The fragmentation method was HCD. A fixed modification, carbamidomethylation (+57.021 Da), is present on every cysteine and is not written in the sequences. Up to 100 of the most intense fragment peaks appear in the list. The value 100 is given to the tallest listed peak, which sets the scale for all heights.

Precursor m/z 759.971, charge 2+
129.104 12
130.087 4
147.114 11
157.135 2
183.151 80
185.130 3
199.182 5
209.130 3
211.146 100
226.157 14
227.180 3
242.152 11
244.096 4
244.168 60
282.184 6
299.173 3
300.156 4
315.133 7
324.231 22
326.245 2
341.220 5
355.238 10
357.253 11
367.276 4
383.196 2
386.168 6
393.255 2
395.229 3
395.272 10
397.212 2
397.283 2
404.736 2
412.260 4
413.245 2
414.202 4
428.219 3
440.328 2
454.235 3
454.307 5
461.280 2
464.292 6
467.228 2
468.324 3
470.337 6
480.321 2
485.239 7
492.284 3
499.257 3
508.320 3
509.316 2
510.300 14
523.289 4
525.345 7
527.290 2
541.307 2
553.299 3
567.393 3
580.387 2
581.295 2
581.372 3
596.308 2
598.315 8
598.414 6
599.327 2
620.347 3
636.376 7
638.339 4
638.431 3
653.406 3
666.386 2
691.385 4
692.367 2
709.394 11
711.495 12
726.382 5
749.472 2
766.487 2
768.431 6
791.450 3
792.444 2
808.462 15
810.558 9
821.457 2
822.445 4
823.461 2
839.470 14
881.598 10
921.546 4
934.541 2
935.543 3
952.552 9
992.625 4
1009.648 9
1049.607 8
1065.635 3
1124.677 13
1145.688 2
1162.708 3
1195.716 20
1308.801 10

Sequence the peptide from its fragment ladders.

A neutral mass of 1517.927 Da follows from the precursor at m/z 759.971 with charge 2+.

y series, reading in from the C-terminus, initial value water plus a proton (19.018):
y1 147.114: +128.096 = K
y2 244.168: +97.054 = P
y3 357.253: +113.085 = L/I
y4 470.337: +113.084 = L/I
y ion 810.558: +340.221 = residues left unassigned
y ion 1009.648: +199.090 = possibly A + Q
y ion 1124.677: +115.029 = D
y ion 1195.716: +71.039 = A
y ion 1308.801: +113.085 = L/I
From the last y ion up to MH+: 210.13 = possibly L/I + P

b ions: N-terminus first, starting mass one proton (1.007):
b2 211.146: +210.139 = possibly L/I + P
b3 324.231: +113.085 = L/I
b4 395.272: +71.041 = A
b5 510.300: +115.028 = D
b7 709.394: +199.094 = possibly A + Q
b8 808.462: +99.068 = V
b9 921.546: +113.084 = L/I
b10 1049.607: +128.061 = Q

Sequence with mass gaps: <gap 210.139>LAD<gap 199.094>VLQLLPK. L is written for L/I.

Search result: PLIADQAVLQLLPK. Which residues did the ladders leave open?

Gap 210.139 -> PL (210.137)
Gap 199.094 -> QA (199.096)
Its calculated mass is 1517.918 Da, and the precursor gives 1517.927.

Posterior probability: 99%
Peak annotations:
147.114,y1
244.168,y2
357.253,y3
470.337,y4
810.558,y7
1009.648,y9
1124.677,y10
1195.716,y11
1308.801,y12
211.146,b2
324.231,b3
395.272,b4
510.300,b5
709.394,b7
808.462,b8
921.546,b9
1049.607,b10
129.104,y1-H2O
130.087,y1-NH3
226.157,y2-H2O
581.372,y5-NH3
992.625,y9-NH3
492.284,b5-H2O
620.347,b6-H2O
691.385,b7-H2O
692.367,b7-NH3
183.151,a2
367.276,a4
157.135,int IA-CO
185.130,int IA
199.182,int LI-CO
227.180,int LI
242.152,int LQ
244.096,int DQ
299.173,int QAV
300.156,int IAD
315.133,int ADQ
341.220,int VLQ
355.238,int LQL
386.168,int ADQA
412.260,int QAVL
413.245,int LIAD
414.202,int DQAV
428.219,int IADQ
454.307,int VLQL
468.324,int LQLL